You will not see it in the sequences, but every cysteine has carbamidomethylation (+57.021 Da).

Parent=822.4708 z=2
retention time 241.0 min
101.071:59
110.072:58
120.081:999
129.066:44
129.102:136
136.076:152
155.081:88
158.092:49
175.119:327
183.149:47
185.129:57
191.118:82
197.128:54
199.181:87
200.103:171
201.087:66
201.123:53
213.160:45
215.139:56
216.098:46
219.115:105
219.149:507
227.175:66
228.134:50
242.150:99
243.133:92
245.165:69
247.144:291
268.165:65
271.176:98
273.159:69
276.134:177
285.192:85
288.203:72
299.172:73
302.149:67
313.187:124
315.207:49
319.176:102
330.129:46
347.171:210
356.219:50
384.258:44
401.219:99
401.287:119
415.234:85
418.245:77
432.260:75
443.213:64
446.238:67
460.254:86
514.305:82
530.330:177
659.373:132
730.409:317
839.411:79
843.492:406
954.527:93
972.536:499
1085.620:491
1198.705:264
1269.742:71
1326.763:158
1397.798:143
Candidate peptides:
1. VFAGALLELAEELLR | very high, 99%
Modified residues: none; Precursor error: -1.4 ppm; Explained intensity: 77%; Backbone bonds with an ion: 13 of 14; From protein: T-complex protein 1 subunit theta (CCT8, P50990); Position in protein: 106-120; Organism: Homo sapiens; Order taken from the database: V1-F2
Peak identities:
101.071:59 "internal AG-CO"
110.072:58 "?"
120.081:999 "immonium F"
129.066:44 "internal AG"
129.102:136 "?"
136.076:152 "?"
155.081:88 "?"
158.092:49 "y1-NH3"
175.119:327 "y1"
183.149:47 "?"
185.129:57 "internal AL"
191.118:82 "?"
197.128:54 "?"
199.181:87 "internal LL-CO"
200.103:171 "internal AGA"
201.087:66 "internal AE"
201.123:53 "?"
213.160:45 "?"
215.139:56 "internal LE-CO"
216.098:46 "?"
219.115:105 "?"
219.149:507 "a2"
227.175:66 "internal LL"
228.134:50 "?"
242.150:99 "internal GAL"
243.133:92 "internal LE"
245.165:69 "?"
247.144:291 "b2"
268.165:65 "?"
271.176:98 "y2-NH3"
273.159:69 "?"
276.134:177 "internal FAG"
285.192:85 "?"
288.203:72 "y2"
299.172:73 "?"
302.149:67 "?"
313.187:124 "internal AGAL"
315.207:49 "?"
319.176:102 "?"
330.129:46 "internal AEE"
347.171:210 "internal FAGA"
356.219:50 "internal LLE"
384.258:44 "y3-NH3"
401.219:99 "?"
401.287:119 "y3"
415.234:85 "?"
418.245:77 "a5"
432.260:75 "?"
443.213:64 "internal ELAE"
446.238:67 "b5"
460.254:86 "?"
514.305:82 "?"
530.330:177 "y4"
659.373:132 "y5"
730.409:317 "y6"
839.411:79 "?"
843.492:406 "y7"
954.527:93 "y8-H2O"
972.536:499 "y8"
1085.620:491 "y9"
1198.705:264 "y10"
1269.742:71 "y11"
1326.763:158 "y12"
1397.798:143 "y13"

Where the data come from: The analysed material came from Homo sapiens. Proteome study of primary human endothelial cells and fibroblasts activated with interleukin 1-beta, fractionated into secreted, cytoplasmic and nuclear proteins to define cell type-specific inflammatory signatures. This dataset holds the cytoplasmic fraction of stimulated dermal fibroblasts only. The sample: material: primary fibroblasts; treatment: interleukin 1-beta; extract: cytoplasmic fraction; method: Q Exactive, data-dependent, label-free. Dissociation method: HCD.